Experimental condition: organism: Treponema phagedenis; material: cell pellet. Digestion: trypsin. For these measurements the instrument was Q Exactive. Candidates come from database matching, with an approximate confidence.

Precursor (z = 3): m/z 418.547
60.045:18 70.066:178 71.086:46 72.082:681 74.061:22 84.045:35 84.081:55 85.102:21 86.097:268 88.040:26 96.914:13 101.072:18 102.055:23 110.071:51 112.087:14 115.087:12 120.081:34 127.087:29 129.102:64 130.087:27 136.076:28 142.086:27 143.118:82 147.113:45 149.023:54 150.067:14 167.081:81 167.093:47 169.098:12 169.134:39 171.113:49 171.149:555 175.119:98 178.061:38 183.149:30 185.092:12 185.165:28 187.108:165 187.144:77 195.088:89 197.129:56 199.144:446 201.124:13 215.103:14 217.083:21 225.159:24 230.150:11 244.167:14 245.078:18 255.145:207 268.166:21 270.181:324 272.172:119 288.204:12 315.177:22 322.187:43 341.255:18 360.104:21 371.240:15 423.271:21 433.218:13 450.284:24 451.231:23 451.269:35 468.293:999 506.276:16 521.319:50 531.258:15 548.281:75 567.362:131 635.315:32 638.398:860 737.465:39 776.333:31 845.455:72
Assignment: DVGHPISPEFR
Confidence: 0.99
Intensity explained: 27%
Backbone bonds with an ion: 7 of 10
Protein match: Putative septation protein SpoVG (spoVG, A0A0B7GSD7)
Position in protein: 59-69
What each peak is: {"175.119": "y1", "322.187": "y2", "451.231": "y3", "548.281": "y4", "635.315": "y5", "845.455": "y7", "215.103": "b2", "433.218": "y3-H2O", "531.258": "y4-NH3", "88.040": "a1", "187.108": "a2", "60.045": "S immonium", "70.066": "P immonium", "72.082": "V immonium", "84.045": "E-H2O immonium", "86.097": "L/I immonium", "102.055": "E immonium", "110.071": "H immonium", "112.087": "R-NH3 immonium", "120.081": "F immonium"}
Probably co-isolated: VVAVPVPR, charge 2, m/z 418.77; its peaks: b2 199.144, b3 270.181, y2 272.172, y3 371.240, y4 468.293, y5 567.362, y6 638.398, y7 737.465